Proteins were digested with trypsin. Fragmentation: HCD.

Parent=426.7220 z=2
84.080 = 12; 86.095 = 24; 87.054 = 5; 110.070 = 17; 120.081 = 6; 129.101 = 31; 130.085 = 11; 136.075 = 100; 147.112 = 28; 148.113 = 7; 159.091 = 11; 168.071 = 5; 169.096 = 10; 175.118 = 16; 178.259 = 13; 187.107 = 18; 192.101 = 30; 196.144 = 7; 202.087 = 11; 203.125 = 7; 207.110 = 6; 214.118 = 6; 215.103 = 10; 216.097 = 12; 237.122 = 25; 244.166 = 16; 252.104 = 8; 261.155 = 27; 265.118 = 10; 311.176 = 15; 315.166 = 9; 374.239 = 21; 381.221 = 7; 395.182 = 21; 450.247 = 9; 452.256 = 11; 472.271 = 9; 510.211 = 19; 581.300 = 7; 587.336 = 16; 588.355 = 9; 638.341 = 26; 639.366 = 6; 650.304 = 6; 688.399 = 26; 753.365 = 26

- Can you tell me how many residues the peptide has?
  7 residues long.

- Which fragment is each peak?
  147.112 = y1; 244.166 = y2; 381.221 = y3; 452.256 = y4; 638.341 = y5; 753.365 = y6; 215.103 = b2; 129.101 = y1-H2O; 130.085 = y1-NH3; 187.107 = a2; 395.182 = int(WAH); 84.080 = imm(K-NH3); 110.070 = imm(H); 159.091 = imm(W)

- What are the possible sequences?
  1. VDWAHPK	high

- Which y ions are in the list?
  y1, y2, y3, y4, y5 and y6.

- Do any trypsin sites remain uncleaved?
  Missed cleavages: none.

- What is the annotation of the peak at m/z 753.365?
  The ion y6 accounts for m/z 753.365: the last 6 residues (DWAHPK), charge 1+.

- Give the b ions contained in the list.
  b2.